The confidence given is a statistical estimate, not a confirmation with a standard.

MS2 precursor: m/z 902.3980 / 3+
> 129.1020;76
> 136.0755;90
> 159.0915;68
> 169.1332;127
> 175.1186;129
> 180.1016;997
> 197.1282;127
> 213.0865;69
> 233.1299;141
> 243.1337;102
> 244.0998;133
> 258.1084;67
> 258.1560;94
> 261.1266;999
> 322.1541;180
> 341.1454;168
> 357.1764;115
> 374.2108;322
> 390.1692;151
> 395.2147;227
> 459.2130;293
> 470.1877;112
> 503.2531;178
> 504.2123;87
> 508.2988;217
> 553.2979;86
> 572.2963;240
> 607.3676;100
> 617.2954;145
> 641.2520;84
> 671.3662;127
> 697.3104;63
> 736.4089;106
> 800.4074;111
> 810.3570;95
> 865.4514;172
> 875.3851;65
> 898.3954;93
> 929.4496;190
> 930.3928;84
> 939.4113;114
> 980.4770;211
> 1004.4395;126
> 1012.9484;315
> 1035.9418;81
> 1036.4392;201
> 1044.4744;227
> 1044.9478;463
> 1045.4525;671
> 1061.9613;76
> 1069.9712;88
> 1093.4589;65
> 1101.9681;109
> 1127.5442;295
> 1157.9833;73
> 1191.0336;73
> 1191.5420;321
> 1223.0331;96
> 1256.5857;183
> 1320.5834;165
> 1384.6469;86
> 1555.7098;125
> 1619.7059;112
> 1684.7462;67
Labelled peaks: {"b2": 261.1266, "y17²⁺ 13C": 1045.4525, "y17²⁺": 1044.9478, "b3": 374.2108, "y9": 1191.5420, "y17-CH4SO²⁺": 1012.9484, "y9-CH4SO": 1127.5442, "y3": 459.2130, "y4": 572.2963, "y8": 1044.4744, "y3-CH4SO": 395.2147, "y4-CH4SO": 508.2988, "y8-CH4SO": 980.4770, "y17-NH3²⁺": 1036.4392, "y7": 929.4496, "y10-CH4SO": 1256.5857, "y2": 322.1541, "b4": 503.2531, "y7-CH4SO": 865.4514, "ENP internal": 341.1454, "y10": 1320.5834, "M[Oxidation]LE internal": 390.1692, "b5": 617.2954, "a2": 233.1299, "y1": 175.1186, "y5": 671.3662, "b2-CH4SO": 197.1282, "y13-CH4SO": 1555.7098, "LEN internal": 357.1764, "PDQE internal": 470.1877, "y13": 1619.7059, "y6": 800.4074, "y18²⁺": 1101.9681, "y6-CH4SO": 736.4089, "LE internal": 243.1337, "y5-CH4SO": 607.3676, "y20²⁺": 1223.0331, "y13²⁺": 810.3570, "y2-CH4SO": 258.1560, "y18-CH4SO²⁺": 1069.9712, "M[Oxidation]LEN internal": 504.2123, "b5-CH4SO": 553.2979, "y11-CH4SO": 1384.6469, "y15-NH3²⁺": 930.3928, "PDQEGN internal": 641.2520, "y17-H2O²⁺": 1035.9418, "y19-NH3²⁺": 1157.9833, "y20-CH4SO²⁺": 1191.0336, "PD internal": 213.0865, "y14-CH4SO": 1684.7462, "QE internal": 258.1084, "y18-NH3²⁺": 1093.4589}
Candidates, best first: {"IM[Oxidation]LENPDQEGNQEFDEEVLHM[Oxidation]R": 0.99}
Modifications: oxidation on M2 and oxidation on M21; Calculated monoisotopic mass: 2704.1745 Da; Error: -0.9 ppm; Explained intensity: 82%; Backbone bonds with an ion: 15 of 21; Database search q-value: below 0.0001; Neutral mass: 2704.172 Da; Stretches of unproven order: I1-M2, P6-E9, G10-Q12

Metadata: In terms of species, the sample is from Prevotella intermedia ATCC 25611 = DSM 20706. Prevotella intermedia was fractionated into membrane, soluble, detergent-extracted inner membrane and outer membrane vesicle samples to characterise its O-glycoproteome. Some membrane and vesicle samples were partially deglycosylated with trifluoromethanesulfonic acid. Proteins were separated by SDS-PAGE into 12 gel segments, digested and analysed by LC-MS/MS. Conditions of this sample: strain: ATCC 25611. Digestion protease: trypsin. What were the spectra measured on? Orbitrap Fusion Lumos.